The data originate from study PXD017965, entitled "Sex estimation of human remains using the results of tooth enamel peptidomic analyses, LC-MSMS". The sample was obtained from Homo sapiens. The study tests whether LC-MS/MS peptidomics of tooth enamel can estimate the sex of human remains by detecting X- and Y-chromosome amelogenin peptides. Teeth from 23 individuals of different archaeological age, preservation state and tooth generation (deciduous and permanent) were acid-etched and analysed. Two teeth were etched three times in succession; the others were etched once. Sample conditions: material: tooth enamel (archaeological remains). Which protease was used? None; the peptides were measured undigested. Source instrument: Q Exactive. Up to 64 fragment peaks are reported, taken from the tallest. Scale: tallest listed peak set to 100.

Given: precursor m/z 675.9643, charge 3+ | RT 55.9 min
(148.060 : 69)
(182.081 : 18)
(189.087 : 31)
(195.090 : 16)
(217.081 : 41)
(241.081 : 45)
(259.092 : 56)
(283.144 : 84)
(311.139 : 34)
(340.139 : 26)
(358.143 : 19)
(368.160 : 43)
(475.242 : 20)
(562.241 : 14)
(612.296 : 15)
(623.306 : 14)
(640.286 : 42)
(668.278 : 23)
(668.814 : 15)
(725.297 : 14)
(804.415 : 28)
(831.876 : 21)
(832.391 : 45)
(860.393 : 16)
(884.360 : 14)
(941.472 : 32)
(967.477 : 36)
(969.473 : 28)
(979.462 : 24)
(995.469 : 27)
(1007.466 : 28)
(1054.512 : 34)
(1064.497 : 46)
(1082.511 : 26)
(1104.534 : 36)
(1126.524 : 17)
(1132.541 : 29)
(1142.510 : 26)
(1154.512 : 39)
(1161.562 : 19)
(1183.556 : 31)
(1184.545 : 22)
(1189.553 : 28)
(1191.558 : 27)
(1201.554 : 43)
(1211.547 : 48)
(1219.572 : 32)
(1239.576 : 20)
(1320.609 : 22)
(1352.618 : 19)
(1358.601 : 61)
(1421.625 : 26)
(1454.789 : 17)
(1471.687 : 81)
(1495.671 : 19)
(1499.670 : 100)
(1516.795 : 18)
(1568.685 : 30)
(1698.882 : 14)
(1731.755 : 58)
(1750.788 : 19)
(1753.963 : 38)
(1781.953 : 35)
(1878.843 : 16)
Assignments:
y1: 148.060
y7: 884.360
y10: 1154.512
y12: 1358.601
y13: 1495.671
b2: 311.139
b3: 368.160
b5: 668.278
b6: 725.297
b10: 1142.510
b11: 1239.576
b12^2: 668.814
b13: 1499.670
b14^2: 831.876
b16: 1878.843
y2-H2O: 259.092
b15-H2O: 1731.755
a2: 283.144
a5: 640.286
a13: 1471.687
Top candidate: YFGYHGFGGRPPYYSEE (almost certain, 99%)
Intensity explained: 41% | Backbone bonds with an ion: 12 of 16 | Source protein: Enamelin (ENAM, Q9NRM1) | Observed mass: 2024.871 Da | Residues whose order the peaks leave open: Y1-F2, G8-R10, S15-E16